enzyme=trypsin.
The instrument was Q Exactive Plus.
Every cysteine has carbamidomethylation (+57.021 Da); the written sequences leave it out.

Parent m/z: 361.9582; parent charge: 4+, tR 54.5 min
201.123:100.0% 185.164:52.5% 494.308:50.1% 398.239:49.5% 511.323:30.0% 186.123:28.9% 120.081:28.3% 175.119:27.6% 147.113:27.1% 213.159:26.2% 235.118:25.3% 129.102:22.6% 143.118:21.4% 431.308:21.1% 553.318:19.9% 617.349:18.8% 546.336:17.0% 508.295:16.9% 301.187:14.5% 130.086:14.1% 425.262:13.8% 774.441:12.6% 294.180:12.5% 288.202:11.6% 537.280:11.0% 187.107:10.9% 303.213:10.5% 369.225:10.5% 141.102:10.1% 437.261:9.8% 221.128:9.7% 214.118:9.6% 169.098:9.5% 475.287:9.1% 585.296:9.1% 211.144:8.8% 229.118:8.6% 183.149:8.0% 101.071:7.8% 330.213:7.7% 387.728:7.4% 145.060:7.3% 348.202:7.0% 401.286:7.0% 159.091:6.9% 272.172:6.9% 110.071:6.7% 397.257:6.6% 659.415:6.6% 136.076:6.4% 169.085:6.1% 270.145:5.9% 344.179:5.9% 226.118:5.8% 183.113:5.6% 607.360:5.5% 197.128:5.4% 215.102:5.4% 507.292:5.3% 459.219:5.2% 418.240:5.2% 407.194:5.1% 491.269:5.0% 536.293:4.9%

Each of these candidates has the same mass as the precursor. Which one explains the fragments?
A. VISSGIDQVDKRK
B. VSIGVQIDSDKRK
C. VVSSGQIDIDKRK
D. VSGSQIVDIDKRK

Choice D (VSGSQIVDIDKRK). Matching b and y ions: 5 for A, 5 for B, 9 for C and 11 for D.

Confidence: confident
Marked peaks: 101.07: Imm-Q; 129.10: y1-H2O; 130.09: y1-NH3; 147.11: y1; 169.10: b2-H2O; 187.11: b2; 226.12: b3-H2O; 303.21: y2; 330.21: y5++; 387.73: y6++; 431.31: y3; 437.26: y7++; 459.22: b5; 546.34: y4; 659.42: y5; 774.44: y6